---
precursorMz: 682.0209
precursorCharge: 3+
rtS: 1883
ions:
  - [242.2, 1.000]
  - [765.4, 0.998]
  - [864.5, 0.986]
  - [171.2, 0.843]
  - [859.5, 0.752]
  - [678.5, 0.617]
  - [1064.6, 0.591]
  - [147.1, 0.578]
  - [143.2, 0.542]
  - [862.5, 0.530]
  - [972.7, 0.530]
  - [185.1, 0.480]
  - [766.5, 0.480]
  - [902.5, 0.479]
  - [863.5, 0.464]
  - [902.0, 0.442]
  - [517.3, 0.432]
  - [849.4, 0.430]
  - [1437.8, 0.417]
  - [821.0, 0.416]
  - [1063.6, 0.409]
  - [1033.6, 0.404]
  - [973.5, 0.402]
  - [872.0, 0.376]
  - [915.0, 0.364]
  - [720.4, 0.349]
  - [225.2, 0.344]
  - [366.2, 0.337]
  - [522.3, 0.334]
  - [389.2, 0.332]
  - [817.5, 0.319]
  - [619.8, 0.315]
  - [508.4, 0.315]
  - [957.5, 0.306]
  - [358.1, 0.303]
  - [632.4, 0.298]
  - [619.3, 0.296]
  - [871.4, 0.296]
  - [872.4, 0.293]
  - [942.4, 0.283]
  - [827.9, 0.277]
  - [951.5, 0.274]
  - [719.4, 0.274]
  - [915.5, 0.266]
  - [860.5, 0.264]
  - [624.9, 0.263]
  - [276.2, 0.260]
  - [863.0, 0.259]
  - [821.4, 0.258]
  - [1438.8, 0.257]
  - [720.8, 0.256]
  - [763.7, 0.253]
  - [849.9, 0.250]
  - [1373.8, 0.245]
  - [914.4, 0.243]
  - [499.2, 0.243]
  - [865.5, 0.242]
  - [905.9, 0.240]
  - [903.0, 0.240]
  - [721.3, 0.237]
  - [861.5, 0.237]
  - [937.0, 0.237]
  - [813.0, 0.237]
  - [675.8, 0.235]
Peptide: LQVEHPISEM(+15.99)VSGLDFVK
Est. probability: 0.99
Modified residues: oxidation on M10
Formula: C91H146N22O29S
Precursor error: +3.0 ppm
Bond coverage: 9 of 17
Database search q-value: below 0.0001
Neutral mass: 2043.041 Da
Order not shown by the fragments: L1-Q2, V3-H5, P6-I7, S8-E9, G13-L14, D15-V17
Fragment assignments: y1 +K = 147.1, y4 +DFV = 508.4, y6 +GL = 678.5, y7 +S = 765.4, y8 +V = 864.5, y13 = 1437.8, y13++ = 719.4, y16++ +VEH = 902.0, b2 +LQ = 242.2, b7 = 817.5, b9 +SE = 1033.6, b9++ = 517.3, b2-NH3 = 225.2, y7 isotope = 766.5, y8 isotope = 865.5, y13 isotope = 1438.8

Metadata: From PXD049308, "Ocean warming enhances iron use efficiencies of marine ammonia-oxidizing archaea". This sample is of Nitrosopumilus maritimus SCM1 origin. Recorded for this sample: strain: SCM1; material: whole cells; medium: trace metal clean medium with 1 mM ammonia. Protease for the digest: trypsin. The data come from Orbitrap Fusion. The fragment scans are low resolution (about ±0.5 m/z).